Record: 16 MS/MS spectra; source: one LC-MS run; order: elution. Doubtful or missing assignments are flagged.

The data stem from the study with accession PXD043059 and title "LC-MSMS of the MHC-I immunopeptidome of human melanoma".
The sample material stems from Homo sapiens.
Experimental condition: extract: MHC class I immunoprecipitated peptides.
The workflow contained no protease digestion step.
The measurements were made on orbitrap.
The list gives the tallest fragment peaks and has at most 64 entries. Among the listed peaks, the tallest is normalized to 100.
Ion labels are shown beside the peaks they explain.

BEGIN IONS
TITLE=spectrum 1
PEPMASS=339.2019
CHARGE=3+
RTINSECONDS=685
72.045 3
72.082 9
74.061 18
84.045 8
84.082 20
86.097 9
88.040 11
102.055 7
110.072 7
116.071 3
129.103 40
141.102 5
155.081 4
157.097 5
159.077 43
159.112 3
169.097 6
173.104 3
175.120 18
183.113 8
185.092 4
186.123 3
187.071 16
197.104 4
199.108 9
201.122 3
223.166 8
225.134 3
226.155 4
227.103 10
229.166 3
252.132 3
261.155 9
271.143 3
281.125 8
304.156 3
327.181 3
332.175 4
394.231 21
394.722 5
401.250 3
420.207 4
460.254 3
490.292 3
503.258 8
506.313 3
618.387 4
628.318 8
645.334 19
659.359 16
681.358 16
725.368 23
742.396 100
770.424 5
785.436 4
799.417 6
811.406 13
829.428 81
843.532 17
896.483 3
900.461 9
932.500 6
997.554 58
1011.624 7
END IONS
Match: no peptide assigned
Observed mass: 1014.584 Da

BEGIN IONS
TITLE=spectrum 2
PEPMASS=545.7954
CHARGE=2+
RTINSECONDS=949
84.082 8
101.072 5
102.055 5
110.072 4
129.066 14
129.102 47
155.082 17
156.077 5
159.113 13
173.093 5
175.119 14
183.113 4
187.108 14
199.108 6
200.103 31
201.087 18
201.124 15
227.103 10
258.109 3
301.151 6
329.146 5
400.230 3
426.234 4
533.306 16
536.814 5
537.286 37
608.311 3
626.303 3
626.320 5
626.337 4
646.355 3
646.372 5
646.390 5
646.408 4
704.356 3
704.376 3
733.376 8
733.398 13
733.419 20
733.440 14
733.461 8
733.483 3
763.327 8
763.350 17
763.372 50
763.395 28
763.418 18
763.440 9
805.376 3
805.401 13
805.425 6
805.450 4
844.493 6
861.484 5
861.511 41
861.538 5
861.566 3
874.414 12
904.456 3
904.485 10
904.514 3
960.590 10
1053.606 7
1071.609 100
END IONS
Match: unknown
Observed mass: 1089.576 Da
A peptide near this m/z would explain some peaks: EVKSITKER, 2+, precursor 545.32. Ions: y1 175.119, y4 533.306, y5 646.390, y6 733.419, y7 861.511, y8 960.590

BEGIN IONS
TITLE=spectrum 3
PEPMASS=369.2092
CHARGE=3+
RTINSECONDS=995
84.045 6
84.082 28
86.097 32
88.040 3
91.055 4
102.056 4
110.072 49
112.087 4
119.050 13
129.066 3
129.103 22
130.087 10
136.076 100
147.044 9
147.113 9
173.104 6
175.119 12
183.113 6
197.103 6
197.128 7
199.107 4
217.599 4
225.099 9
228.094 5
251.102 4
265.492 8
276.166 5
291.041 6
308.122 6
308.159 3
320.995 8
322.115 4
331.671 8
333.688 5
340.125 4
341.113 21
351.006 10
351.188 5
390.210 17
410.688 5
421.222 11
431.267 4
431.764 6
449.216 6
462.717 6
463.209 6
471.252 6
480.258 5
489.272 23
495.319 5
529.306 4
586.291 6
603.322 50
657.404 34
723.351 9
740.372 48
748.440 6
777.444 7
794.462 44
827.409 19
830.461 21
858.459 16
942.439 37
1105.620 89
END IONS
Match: unidentified
Observed mass: 1104.606 Da

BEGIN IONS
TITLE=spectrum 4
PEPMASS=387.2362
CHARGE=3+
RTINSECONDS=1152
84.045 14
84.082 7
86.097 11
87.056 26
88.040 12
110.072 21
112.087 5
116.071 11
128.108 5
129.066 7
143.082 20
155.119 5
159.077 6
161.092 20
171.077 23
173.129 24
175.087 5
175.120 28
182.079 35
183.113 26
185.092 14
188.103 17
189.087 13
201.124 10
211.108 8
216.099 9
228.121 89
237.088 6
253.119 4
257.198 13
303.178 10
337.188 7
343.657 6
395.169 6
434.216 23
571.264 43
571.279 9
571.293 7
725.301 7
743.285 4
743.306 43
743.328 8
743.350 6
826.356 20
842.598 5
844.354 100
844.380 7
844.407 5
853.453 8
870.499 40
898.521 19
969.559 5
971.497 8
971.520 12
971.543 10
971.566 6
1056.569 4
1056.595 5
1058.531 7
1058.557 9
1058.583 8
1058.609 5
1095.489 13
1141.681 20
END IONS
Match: no confident match
Observed mass: 1158.687 Da

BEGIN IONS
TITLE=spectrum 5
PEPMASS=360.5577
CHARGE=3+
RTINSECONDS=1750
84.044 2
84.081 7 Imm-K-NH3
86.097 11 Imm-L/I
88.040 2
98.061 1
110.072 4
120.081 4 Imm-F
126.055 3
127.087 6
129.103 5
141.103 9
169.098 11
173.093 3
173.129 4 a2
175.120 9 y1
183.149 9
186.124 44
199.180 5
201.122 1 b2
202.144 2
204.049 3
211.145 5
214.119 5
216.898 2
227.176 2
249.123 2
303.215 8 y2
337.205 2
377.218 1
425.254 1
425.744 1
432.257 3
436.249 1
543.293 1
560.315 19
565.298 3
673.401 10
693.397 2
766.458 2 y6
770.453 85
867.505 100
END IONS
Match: TVISTFKKR
Estimated confidence: possible
Observed mass: 1078.651 Da
Apparently also in the isolation window: NVPPIQEKR, 3+, precursor 360.88. Ions: b2 214.119, y3 432.257, y4 560.315, y5 673.401, y6 770.453, y7 867.505

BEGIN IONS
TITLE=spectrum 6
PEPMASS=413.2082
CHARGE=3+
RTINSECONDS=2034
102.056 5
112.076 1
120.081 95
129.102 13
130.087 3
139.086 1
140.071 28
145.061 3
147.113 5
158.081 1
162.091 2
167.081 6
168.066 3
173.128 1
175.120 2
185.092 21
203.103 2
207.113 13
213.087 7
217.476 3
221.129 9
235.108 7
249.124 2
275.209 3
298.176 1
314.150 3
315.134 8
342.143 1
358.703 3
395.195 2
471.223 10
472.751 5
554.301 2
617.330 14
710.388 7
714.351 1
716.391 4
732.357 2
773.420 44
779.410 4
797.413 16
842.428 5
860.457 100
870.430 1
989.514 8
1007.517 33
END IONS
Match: no confident match
Observed mass: 1236.603 Da

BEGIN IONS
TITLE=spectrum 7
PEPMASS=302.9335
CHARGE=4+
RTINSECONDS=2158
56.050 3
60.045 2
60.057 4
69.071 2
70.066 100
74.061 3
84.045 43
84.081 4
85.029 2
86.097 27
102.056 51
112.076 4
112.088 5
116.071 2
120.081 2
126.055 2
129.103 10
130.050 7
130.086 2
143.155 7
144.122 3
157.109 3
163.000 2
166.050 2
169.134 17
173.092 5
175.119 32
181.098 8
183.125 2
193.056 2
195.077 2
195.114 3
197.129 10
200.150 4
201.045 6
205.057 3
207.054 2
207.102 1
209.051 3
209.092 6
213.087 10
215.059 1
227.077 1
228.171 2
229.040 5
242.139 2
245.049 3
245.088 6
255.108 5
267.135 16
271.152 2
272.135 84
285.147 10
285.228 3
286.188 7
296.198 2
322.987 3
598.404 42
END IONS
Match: unassigned
Observed mass: 1207.705 Da

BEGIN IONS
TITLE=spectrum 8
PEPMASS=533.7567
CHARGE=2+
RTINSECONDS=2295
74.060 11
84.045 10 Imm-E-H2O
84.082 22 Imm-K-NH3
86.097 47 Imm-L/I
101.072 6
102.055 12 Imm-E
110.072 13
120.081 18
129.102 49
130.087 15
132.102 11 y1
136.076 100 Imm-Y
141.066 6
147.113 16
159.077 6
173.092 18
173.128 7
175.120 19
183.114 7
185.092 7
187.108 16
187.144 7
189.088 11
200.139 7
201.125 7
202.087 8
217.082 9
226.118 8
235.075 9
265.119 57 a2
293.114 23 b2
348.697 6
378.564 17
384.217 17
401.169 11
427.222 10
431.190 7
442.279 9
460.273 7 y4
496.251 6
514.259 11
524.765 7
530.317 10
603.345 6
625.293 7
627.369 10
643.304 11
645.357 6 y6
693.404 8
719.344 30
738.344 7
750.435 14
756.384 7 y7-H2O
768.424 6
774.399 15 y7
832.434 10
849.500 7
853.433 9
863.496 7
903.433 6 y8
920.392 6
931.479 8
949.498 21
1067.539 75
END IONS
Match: YEENAKAEL
Estimated confidence: likely
Observed mass: 1065.499 Da

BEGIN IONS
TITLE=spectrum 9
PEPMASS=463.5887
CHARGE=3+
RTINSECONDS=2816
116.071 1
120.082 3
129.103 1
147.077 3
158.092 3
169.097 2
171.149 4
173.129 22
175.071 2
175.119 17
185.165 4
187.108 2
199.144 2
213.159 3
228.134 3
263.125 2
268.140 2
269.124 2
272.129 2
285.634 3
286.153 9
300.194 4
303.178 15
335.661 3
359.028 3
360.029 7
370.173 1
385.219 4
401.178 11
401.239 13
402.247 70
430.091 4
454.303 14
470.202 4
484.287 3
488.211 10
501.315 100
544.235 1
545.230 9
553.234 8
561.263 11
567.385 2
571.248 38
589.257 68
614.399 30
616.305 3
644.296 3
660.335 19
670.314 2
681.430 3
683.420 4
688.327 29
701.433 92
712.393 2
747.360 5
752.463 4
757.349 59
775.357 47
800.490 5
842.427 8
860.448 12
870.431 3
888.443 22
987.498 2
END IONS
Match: unknown
Observed mass: 1387.744 Da

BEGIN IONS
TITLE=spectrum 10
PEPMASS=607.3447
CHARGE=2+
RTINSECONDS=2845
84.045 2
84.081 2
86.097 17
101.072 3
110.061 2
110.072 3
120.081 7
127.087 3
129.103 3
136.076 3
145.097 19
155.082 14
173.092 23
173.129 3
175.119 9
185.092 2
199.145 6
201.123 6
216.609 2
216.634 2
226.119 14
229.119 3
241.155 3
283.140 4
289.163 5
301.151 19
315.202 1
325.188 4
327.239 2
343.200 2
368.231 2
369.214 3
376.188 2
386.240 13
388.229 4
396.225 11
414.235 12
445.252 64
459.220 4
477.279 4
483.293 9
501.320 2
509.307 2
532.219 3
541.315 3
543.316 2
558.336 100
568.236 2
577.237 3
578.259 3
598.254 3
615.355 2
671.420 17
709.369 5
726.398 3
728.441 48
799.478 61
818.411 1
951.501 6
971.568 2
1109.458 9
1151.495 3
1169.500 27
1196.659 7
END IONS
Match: no peptide assigned
Observed mass: 1212.675 Da

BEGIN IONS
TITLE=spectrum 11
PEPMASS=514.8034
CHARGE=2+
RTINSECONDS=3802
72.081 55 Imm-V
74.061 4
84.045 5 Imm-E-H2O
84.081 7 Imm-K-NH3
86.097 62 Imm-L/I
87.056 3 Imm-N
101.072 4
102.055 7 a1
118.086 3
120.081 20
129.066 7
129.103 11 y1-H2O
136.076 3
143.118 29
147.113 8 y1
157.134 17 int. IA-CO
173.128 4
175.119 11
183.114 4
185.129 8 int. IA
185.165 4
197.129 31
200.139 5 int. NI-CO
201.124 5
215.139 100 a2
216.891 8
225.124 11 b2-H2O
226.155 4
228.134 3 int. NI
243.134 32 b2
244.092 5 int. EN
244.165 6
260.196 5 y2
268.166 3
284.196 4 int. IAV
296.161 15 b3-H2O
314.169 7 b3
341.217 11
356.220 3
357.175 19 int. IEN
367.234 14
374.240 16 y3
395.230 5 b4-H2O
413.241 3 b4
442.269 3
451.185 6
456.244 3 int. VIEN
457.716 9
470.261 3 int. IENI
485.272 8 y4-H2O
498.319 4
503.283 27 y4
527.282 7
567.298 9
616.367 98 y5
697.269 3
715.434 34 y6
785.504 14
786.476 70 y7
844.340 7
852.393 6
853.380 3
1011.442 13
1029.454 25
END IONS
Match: EIAVIENIK
Estimated confidence: confident
Theoretical neutral mass: 1027.5914 Da
Protein's organism: Homo sapiens
Observed mass: 1027.592 Da
Order not fixed by the main ion series: E1-I2

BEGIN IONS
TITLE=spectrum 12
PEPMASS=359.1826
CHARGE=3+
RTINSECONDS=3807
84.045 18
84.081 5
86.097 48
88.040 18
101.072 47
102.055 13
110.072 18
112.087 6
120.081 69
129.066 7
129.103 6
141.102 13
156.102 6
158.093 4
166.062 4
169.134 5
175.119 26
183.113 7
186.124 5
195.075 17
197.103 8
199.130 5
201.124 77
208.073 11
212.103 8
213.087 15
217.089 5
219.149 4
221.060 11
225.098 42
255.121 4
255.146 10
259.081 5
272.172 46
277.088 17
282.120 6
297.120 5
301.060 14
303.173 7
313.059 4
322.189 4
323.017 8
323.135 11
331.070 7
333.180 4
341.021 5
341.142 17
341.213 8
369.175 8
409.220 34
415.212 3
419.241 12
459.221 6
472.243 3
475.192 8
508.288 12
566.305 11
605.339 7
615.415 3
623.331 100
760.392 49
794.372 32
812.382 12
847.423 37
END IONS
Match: no peptide assigned
Observed mass: 1074.526 Da

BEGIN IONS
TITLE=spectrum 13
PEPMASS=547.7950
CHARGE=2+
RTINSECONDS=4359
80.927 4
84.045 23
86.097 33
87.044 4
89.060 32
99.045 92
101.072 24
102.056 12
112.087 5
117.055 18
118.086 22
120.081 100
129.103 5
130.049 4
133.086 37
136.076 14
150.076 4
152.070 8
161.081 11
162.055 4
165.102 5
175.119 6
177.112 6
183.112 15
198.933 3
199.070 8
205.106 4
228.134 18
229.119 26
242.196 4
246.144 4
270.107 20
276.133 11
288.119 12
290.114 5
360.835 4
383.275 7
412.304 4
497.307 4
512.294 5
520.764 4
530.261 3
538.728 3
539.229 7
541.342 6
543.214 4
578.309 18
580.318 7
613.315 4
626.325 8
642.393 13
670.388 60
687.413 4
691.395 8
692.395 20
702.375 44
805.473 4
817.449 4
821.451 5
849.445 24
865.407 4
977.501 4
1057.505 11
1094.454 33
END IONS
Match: no peptide assigned
Observed mass: 1093.575 Da

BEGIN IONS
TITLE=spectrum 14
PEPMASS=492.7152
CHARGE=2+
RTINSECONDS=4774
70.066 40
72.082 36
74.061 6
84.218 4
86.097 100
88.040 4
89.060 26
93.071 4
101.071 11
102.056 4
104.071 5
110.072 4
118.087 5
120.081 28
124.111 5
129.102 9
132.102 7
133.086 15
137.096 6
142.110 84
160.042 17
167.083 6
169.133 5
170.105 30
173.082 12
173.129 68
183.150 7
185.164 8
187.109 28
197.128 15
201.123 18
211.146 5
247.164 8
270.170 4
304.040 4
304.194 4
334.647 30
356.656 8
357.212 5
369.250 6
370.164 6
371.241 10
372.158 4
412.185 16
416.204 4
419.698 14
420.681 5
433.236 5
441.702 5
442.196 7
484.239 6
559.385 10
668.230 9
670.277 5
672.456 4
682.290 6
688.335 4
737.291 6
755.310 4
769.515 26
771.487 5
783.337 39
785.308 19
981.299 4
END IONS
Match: unassigned
Observed mass: 983.416 Da

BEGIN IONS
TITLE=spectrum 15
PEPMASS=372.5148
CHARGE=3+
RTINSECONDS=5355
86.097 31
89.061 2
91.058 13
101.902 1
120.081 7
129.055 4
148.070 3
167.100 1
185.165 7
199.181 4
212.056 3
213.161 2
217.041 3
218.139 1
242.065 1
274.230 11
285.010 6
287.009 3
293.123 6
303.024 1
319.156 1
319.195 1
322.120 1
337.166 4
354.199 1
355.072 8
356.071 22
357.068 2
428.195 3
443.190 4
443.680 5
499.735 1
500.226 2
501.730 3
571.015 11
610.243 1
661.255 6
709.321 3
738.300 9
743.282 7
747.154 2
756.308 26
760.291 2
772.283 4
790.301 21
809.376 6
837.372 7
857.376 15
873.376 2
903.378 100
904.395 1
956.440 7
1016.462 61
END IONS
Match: no reliable match
Observed mass: 1114.523 Da

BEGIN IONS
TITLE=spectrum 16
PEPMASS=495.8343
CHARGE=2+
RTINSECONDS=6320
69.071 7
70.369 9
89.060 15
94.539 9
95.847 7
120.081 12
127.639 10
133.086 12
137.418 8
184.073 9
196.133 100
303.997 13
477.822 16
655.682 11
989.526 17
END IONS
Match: no peptide assigned
Observed mass: 989.654 Da